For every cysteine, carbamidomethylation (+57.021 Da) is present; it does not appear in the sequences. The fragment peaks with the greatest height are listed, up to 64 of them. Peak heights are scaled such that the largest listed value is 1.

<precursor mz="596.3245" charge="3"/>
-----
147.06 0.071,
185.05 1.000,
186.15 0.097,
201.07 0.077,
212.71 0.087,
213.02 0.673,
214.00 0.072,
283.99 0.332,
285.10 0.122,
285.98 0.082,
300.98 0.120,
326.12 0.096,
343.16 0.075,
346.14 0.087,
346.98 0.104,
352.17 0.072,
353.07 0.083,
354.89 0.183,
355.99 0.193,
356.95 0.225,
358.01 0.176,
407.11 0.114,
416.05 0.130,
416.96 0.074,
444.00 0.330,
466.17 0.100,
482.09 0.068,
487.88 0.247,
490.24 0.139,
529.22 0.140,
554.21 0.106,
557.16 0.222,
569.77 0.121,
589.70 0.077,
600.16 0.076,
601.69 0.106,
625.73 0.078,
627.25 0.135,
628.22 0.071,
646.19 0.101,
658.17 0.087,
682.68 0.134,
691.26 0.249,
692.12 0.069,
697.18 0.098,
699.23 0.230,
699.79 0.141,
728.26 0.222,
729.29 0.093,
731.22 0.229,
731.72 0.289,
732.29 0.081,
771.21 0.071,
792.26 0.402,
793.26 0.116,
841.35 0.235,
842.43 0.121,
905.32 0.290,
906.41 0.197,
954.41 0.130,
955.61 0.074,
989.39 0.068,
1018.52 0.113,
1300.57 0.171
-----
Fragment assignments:
147.06 y1 +K
407.11 y3 +M[+15.9949]L
554.21 y4 +F
691.26 y5 +H
346.14 y5(2+)
792.26 y6 +T
905.32 y7 +L
1018.52 y8 +I
589.70 y9(2+) +C
625.73 y10(2+) +A
682.68 y11(2+) +D
731.72 y12(2+) +P
487.88 y12(3+)
213.02 b2 +VI
326.12 b3 +L
185.05 a2
692.12 y5 13C
793.26 y6 13C
906.41 y7 13C
Candidates, best first:
1. VILPDACILTHFM[+15.9949]LK (confidence 99%)
PTMs: oxidation on M13
Chemical formula: C82H135N19O21S2
Calculated mass: 1785.9521 Da
Error: -0.3 ppm
Matched intensity: 42%
Source protein: Adenylosuccinate lyase (Tery_4169, Q10X49)
Position in protein: 311-325
Taxon: Trichodesmium erythraeum
Residues whose order the peaks leave open: V1-I2, M13-L14

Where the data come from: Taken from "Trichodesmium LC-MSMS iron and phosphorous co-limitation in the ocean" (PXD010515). Source organism: Trichodesmium erythraeum IMS101. Experimental condition: strain: IMS101. The protease here was trypsin. Data were collected on Orbitrap Fusion. The fragment scans are low resolution (about ±0.5 m/z).